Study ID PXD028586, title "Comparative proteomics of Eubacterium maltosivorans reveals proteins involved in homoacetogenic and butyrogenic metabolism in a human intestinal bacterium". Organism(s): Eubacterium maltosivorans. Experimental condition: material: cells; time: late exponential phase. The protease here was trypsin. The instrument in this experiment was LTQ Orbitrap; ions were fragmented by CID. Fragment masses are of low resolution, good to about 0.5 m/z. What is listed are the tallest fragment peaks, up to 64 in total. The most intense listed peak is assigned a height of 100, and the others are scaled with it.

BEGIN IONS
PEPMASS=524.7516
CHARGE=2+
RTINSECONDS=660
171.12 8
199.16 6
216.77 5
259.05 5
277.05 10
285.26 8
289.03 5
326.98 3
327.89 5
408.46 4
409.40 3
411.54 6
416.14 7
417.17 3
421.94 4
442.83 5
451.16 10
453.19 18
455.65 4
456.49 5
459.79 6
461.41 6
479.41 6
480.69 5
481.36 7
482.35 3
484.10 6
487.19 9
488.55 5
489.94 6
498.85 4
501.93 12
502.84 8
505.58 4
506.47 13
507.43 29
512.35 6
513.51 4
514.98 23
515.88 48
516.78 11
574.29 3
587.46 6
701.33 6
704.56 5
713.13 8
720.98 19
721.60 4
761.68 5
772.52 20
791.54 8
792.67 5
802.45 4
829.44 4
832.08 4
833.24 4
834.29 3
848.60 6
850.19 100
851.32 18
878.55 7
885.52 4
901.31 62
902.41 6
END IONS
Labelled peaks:
* 277.05 = y2
* 720.98 = y6
* 850.19 = y7
* 199.16 = b2
* 701.33 = b6
* 772.52 = b7
* 901.31 = b8
* 451.16 = b8(2+)
* 259.05 = y2-H2O
* 833.24 = y7-NH3
* 171.12 = a2
* 515.88 = parent-H2O(2+)
* 851.32 = y7 13C
* 902.41 = b8 13C
Putative IDs:
* VVEKMNAEE: very high, 99%
PTMs: none
Chemical formula: C43H73N11O17S
Mass error: -1.9 ppm
Bond coverage: 5 of 8
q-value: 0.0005
Protein's organism: Eubacterium maltosivorans
Measured neutral mass: 1047.489 Da
Order not fixed by the main ion series: K4-N6